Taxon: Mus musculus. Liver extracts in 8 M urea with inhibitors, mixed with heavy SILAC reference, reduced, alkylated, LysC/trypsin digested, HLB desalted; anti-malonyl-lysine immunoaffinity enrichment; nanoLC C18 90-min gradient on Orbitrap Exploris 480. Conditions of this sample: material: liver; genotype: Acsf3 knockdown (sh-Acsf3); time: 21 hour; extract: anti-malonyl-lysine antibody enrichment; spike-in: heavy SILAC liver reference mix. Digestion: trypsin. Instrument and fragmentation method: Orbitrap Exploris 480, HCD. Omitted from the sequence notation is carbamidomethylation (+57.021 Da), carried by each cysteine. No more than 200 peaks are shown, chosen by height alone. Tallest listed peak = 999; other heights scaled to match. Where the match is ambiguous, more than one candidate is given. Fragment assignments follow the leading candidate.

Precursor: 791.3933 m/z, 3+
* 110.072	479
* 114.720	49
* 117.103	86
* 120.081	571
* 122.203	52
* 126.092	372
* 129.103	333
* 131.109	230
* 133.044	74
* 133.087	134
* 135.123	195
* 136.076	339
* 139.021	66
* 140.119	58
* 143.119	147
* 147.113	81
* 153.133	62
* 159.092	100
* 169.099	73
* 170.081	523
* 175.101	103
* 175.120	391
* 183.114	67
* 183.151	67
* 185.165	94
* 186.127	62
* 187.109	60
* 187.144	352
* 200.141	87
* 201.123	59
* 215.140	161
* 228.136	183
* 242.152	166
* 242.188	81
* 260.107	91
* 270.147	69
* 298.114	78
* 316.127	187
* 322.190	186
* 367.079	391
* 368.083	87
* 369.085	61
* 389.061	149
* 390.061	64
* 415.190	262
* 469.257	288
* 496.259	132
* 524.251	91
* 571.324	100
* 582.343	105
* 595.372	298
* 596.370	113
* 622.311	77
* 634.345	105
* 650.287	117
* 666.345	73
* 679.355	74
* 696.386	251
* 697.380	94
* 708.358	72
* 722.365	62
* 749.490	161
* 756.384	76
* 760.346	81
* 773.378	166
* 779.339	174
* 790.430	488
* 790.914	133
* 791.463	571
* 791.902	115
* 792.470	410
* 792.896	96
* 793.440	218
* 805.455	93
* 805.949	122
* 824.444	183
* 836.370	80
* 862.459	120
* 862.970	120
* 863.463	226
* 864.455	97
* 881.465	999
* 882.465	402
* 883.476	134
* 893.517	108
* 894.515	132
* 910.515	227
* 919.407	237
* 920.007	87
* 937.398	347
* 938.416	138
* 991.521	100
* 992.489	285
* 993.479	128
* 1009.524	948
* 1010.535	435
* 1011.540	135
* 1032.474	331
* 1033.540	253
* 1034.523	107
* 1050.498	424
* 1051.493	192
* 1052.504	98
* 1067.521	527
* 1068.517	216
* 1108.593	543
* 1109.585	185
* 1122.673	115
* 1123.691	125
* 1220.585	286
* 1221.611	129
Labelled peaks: 175.120 y1 +R, 322.190 y2 +F, 469.257 y3 +F, 582.343 y4 +L, 696.386 y5 +N, 824.444 y6 +Q, 881.465 y7 +G, 1009.524 y8 +Q, 1108.593 y9 +V, 270.147 b3 +[+42.0106]-AGV, 650.287 b6 +DQH, 779.339 b7 +E, 937.398 b9 +GT, 1050.498 b10 +I, 679.355 y5-NH3, 992.489 y8-NH3, 1032.474 b10-H2O, 242.152 a3, 187.144 internal TI-CO, 200.141 internal VQ-CO, 215.140 internal TI, 228.136 internal VQ, 110.072 H immonium, 120.081 F immonium, 882.465 y7 13C, 1010.535 y8 13C, 1011.540 y8 13C2, 1051.493 b10 13C, 1052.504 b10 13C2
Putative peptide: [+42.0106]-AGVDQHEGTIK[+86.0004]VQGQNLFFR
Chance of being right: 99%
Lower-ranked matches: nothing close
Modified residues: acetylation on the N-terminus and malonylation on K11
Formula: C104H158N30O34
Calculated monoisotopic mass: 2371.1557 Da
Error: +1.0 ppm
Cleavages seen: 14 of 19
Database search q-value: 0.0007
Species: Mus musculus
Order taken from the database: A1-V3, D4-H6, G8-T9